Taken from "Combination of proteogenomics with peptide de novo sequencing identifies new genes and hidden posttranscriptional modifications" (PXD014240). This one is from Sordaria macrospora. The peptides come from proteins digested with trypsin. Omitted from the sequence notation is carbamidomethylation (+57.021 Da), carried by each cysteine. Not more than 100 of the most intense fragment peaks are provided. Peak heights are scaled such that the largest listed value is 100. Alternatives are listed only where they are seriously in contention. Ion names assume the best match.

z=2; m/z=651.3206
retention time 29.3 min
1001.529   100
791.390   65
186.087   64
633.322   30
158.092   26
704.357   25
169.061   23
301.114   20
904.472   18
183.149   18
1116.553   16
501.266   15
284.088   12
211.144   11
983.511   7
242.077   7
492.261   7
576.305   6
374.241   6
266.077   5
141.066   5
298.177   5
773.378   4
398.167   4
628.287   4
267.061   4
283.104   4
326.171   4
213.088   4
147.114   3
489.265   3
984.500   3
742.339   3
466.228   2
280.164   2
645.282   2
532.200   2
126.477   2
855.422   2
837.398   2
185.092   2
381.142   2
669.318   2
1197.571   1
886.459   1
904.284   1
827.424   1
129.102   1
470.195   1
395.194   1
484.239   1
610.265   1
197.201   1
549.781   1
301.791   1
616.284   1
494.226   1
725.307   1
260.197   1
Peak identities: y10+ at 1001.529; y8+ at 791.390; b2+ at 186.087; y6+ at 633.322; a2+ at 158.092; y7+ at 704.357; b2-NH3+ at 169.061; b3+ at 301.114; y9+ at 904.472; int PL-CO at 183.149; y11+ at 1116.553; y10++ at 501.266; b3-NH3+ at 284.088; int PL at 211.144; y10-H2O+ at 983.511; y10-H2O++ at 492.261; y5+ at 576.305; y3+ at 374.241; int PLS at 298.177; y8-H2O+ at 773.378; b4+ at 398.167; b3-H2O+ at 283.104; int DPL at 326.171; int DP at 213.088; y1+ at 147.114; y4+ at 489.265; y10-NH3+ at 984.500; int PLS-H2O at 280.164; int DP-CO at 185.092; b4-NH3+ at 381.142; b7+ at 669.318; y9-H2O+ at 886.459; y1-H2O+ at 129.102; y11-H2O++ at 549.781; b5-NH3+ at 494.226; y2+ at 260.197
Candidate peptides:
- NADPLSAGSDNLK (very high)
Modified residues: none | Elemental formula: C53H88N16O22 | Calculated mass: 1300.6259 Da | Precursor error: +0.6 ppm | Protein's organism: Sordaria macrospora | Observed mass: 1300.627 Da | Order not shown by the fragments: N1-A2